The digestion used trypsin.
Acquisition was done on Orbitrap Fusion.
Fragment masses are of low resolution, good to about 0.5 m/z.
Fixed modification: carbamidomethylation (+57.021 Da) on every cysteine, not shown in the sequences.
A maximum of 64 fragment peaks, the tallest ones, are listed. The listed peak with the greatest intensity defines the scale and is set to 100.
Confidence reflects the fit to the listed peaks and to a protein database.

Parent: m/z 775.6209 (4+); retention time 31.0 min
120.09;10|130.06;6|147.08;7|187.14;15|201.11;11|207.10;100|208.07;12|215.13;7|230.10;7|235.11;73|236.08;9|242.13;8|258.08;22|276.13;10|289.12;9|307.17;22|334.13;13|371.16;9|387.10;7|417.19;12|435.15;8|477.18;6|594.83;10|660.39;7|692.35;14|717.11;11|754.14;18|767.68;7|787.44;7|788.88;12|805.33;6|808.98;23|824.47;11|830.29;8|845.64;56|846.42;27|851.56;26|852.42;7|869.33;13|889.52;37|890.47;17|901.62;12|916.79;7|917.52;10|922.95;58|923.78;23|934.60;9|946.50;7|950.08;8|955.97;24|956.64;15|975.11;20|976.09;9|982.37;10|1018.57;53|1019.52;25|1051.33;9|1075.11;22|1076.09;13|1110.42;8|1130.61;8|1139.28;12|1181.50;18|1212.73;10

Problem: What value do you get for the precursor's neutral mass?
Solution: By the relation M = (m/z − 1.00728) × 4, M is 3098.454 Da.

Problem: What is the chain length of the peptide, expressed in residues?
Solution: Number of residues: 27.

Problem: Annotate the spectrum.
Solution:
y1 +K: 147.08
y2 +C: 307.17
y4 +AV: 477.18
y6 +SQ: 692.35
y9 +DML: 1051.33
y10^2 +H: 594.83
y11^2 +M: 660.39
y13^2 +KE: 788.88
y16^2 +LSD: 946.50
y17^2 +G: 975.11
y18^2 +S: 1018.57
y19^2 +I: 1075.11
y19^3: 717.11
y21^2 +M(+15.99)Q: 1212.73
y21^3: 808.98
y22^3 +Q: 851.56
y24^3 +TL: 922.95
b2 +SF: 235.11
b3 +V: 334.13
b4 +T: 435.15
b17^2: 956.64
y1-NH3: 130.06
y2-H2O: 289.12
y7-H2O: 787.44
b4-H2O: 417.19
a2: 207.10
y23^3 or y15^2: 889.52
y20^2 or b20-H2O^2: 1139.28
imm. F: 120.09

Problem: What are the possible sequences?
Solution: SFVTLQM(+15.99)QISGLSDKEMHDMLSQAVCK
ID confidence: very strong

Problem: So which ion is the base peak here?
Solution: The peak at m/z 207.10 is the ion a2, which here means the first 2 residues (SF), charge 1+, minus CO.

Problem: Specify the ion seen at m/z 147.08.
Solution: What appears at m/z 147.08 is y1, namely the last residue (K), charge 1+.